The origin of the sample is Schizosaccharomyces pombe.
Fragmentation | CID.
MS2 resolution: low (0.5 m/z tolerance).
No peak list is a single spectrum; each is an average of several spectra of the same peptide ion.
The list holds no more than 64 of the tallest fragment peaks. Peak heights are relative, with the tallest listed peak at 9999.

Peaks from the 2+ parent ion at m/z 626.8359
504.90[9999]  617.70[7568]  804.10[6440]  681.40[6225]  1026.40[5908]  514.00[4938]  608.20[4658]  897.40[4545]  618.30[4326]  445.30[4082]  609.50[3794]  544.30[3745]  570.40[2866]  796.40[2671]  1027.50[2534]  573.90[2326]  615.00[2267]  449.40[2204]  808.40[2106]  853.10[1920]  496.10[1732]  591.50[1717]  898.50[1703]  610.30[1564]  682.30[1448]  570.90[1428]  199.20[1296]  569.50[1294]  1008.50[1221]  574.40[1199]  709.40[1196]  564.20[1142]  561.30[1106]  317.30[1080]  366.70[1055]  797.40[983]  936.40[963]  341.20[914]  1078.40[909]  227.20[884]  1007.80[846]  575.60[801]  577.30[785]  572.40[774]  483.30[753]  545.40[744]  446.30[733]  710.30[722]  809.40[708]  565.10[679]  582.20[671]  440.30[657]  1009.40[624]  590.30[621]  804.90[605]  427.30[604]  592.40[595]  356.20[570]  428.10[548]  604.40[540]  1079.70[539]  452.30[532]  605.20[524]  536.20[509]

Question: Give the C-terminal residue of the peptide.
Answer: R (arginine).

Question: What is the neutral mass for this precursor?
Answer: The m/z less the proton mass (1.00728), all multiplied by 2, is 1251.657 Da.

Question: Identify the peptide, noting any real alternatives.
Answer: IIETDHVQAAR
Estimated probability: 99%

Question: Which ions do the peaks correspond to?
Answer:
m/z 199.20: a2
m/z 227.20: b2
m/z 317.30: y3
m/z 341.20: y6 2+
m/z 356.20: b3
m/z 427.30: y4-H2O
m/z 445.30: y4
m/z 446.30: y4 iso1
m/z 449.40: y8 2+
m/z 514.00: y9 2+
m/z 544.30: y5
m/z 545.40: y5 iso1
m/z 561.30: y10-H2O 2+
m/z 570.40: y10 2+
m/z 572.40: b5
m/z 617.70: precursor-H2O 2+
m/z 681.40: y6
m/z 682.30: y6 iso1
m/z 709.40: b6
m/z 710.30: b6 iso1
m/z 796.40: y7
m/z 797.40: y7 iso1
m/z 808.40: b7
m/z 809.40: b7 iso1
m/z 897.40: y8
m/z 898.50: y8 iso1
m/z 936.40: b8
m/z 1008.50: y9-H2O
m/z 1026.40: y9
m/z 1027.50: y9 iso1
m/z 1078.40: b10

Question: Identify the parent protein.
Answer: Aspartokinase (hom3, O60163), residues 87 to 97.

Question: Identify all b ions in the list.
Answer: b2, b3, b5, b6, b7, b8 and b10.